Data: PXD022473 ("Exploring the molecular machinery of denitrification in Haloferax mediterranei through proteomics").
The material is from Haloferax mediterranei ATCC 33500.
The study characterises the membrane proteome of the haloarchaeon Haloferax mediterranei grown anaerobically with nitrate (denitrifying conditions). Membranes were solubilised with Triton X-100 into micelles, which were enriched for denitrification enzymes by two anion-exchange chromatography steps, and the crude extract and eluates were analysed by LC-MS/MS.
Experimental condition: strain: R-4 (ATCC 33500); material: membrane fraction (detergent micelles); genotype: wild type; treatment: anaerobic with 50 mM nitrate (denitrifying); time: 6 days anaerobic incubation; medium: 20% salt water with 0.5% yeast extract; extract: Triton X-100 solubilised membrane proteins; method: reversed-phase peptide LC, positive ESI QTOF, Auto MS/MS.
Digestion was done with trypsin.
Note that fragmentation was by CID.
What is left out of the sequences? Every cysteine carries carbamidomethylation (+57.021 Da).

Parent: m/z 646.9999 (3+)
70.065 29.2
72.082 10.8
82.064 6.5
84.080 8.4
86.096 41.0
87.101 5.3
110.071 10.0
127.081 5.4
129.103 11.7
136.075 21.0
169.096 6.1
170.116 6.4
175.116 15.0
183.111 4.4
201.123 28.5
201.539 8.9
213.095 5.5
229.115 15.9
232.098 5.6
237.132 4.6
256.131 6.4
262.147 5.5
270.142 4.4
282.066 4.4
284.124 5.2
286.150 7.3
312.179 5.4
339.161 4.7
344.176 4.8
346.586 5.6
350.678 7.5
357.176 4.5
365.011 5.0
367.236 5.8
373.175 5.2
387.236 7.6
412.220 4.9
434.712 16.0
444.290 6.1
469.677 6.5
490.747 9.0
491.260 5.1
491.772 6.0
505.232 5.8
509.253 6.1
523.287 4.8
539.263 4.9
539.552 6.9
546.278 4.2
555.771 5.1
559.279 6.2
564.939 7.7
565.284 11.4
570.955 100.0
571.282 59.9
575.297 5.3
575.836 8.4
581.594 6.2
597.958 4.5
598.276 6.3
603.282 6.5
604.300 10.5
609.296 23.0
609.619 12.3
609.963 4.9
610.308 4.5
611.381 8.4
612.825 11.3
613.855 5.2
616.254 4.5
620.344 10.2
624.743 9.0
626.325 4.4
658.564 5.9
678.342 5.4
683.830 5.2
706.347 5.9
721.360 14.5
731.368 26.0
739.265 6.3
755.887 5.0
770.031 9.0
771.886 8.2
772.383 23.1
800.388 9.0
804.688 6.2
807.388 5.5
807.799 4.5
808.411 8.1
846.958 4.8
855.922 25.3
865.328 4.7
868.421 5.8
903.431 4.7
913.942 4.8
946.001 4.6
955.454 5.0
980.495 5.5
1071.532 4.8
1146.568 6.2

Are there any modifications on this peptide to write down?
No, none to report.

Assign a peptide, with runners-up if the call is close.
- IDPATSMLEIHPGTATER (good)

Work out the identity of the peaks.
70.065  imm P
86.096  imm L/I
110.071  imm H
175.116  y1
201.123  a2
229.115  b2
270.142  PAT internal
284.124  DPA internal
286.150  y2-H2O
357.176  y7-H2O 2+
434.712  y8 2+
491.260  y9 2+
555.771  y10 2+
559.279  y5-H2O
609.296  y17 3+
721.360  y13 2+
731.368  y7
771.886  y14 2+
807.388  y15 2+
855.922  y16 2+
868.421  y8
1071.532  b10